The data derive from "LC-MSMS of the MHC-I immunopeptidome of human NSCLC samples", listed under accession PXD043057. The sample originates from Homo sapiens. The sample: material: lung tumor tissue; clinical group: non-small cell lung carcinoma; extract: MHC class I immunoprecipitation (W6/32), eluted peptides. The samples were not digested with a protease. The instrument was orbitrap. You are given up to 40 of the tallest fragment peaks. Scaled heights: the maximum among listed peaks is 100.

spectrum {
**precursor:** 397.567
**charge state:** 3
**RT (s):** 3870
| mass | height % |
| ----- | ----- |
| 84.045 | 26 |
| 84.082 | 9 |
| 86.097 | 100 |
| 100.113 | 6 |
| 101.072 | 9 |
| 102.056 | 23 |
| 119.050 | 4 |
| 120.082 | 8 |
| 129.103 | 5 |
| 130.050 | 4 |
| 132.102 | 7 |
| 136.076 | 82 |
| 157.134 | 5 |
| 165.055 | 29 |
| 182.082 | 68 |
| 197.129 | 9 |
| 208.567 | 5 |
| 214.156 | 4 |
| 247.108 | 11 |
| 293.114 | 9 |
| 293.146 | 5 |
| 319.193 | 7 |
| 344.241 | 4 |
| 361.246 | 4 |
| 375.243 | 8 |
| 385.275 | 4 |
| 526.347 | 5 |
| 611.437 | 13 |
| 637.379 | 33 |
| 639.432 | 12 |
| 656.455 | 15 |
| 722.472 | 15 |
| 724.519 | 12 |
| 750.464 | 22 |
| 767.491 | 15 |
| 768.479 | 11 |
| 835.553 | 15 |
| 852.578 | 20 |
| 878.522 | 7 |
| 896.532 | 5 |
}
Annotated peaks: 182.08 = y1 +Y; 526.35 = b5; 639.43 = b6 +I; 767.49 = b7 +Q; 293.11 = y2-H2O; 750.46 = b7-NH3; 375.24 = b7-H2O++; 611.44 = a6; 84.05 = imm. E-H2O; 84.08 = imm. K-NH3; 86.10 = imm. L/I; 101.07 = imm. Q; 102.06 = imm. E; 136.08 = imm. Y
What it could be: {"GRIKAIQLEY": "fairly high"}
Elemental formula: C54H91N15O15 | Theoretical neutral mass: 1189.6819 Da | Intensity explained: 61% | Bond coverage: 4 of 9 | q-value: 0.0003 | Source protein: 26S proteasome non-ATPase regulatory subunit 3 (PSMD3, O43242) | Location: 293-302 | Species: Homo sapiens | Observed mass: 1189.679 Da